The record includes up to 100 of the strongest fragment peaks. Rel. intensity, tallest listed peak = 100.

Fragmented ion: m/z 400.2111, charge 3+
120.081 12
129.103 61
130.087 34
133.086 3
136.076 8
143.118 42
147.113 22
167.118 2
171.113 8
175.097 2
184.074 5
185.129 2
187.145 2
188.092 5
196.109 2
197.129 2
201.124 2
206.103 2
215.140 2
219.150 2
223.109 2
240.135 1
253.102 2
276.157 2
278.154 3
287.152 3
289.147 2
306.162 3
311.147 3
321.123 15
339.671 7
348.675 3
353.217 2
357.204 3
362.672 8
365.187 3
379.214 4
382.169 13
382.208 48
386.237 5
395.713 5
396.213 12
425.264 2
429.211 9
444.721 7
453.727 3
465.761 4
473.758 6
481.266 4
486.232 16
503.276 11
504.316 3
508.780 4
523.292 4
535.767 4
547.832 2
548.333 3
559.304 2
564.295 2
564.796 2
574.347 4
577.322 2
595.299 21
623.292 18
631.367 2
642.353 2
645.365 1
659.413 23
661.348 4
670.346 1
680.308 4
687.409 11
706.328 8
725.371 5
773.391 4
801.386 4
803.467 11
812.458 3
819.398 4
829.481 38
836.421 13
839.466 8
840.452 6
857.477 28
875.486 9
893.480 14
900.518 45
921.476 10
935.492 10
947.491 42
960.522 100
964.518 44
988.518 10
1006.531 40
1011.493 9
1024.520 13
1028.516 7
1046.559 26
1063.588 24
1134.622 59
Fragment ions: 147.113 [y1], 278.154 [y2], 365.187 [y3], 1028.516 [y8], 564.295 [y9++], 171.113 [b2], 687.409 [b6], 921.476 [b8], 129.103 [y1-H2O], 130.087 [y1-NH3], 661.348 [y6-CH4SO], 964.518 [y8-CH4SO], 1011.493 [y8-NH3], 1063.588 [y9-CH4SO], 857.477 [b8-CH4SO], 988.518 [b9-CH4SO], 143.118 [a2], 659.413 [a6], 893.480 [a8], 120.081 [imm(F)]
Possible sequences:
* AVFRGRM(+15.99)SMK: 0.90
Elemental formula: C50H87N17O13S2; Calculated monoisotopic mass: 1197.6111 Da; Precursor error: +0.3 ppm; Intensity explained: 32%; Precursor neutral mass: 1197.611 Da; Residues the ladder does not order: F3-R6

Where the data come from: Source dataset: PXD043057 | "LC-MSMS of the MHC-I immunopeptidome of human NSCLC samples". Taxonomy: Homo sapiens. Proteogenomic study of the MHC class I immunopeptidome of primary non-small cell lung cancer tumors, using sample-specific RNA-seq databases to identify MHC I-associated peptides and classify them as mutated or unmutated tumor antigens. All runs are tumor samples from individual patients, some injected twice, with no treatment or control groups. Recorded for this sample: material: lung tumor tissue; clinical group: non-small cell lung carcinoma; extract: MHC class I immunoprecipitation (W6/32), eluted peptides. The peptides were analyzed without enzymatic digestion. Instrument: orbitrap.